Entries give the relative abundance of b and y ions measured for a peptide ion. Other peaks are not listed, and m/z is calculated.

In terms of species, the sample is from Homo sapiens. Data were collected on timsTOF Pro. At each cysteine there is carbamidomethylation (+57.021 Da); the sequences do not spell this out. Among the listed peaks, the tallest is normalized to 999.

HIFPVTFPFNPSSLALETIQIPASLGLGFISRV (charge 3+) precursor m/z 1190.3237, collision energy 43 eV
moz: 474.303, abundance: 678, ion: y4
moz: 695.388, abundance: 999, ion: b6
moz: 848.499, abundance: 309, ion: y8
moz: 949.496, abundance: 466, ion: b17++
moz: 1000.020, abundance: 297, ion: b18++
moz: 1056.562, abundance: 460, ion: b19++
moz: 1120.591, abundance: 412, ion: b20++
moz: 1177.133, abundance: 642, ion: b21++
moz: 1216.705, abundance: 54, ion: y12

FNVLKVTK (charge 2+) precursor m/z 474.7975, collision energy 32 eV
moz: 248.160, abundance: 881, ion: y2
moz: 262.119, abundance: 590, ion: b2
moz: 347.229, abundance: 496, ion: y3
moz: 361.187, abundance: 181, ion: b3
moz: 475.324, abundance: 834, ion: y4
moz: 588.408, abundance: 354, ion: y5
moz: 687.476, abundance: 999, ion: y6
moz: 701.434, abundance: 614, ion: b6
moz: 801.519, abundance: 205, ion: y7

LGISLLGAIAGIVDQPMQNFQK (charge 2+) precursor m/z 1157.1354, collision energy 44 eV
moz: 484.313, abundance: 773, ion: b5
moz: 536.283, abundance: 958, ion: y4
moz: 597.397, abundance: 700, ion: b6
moz: 654.419, abundance: 906, ion: b7
moz: 664.341, abundance: 566, ion: y5
moz: 725.456, abundance: 443, ion: b8
moz: 838.540, abundance: 227, ion: b9
moz: 966.598, abundance: 216, ion: b11
moz: 1020.493, abundance: 649, ion: y8
moz: 1178.751, abundance: 999, ion: b13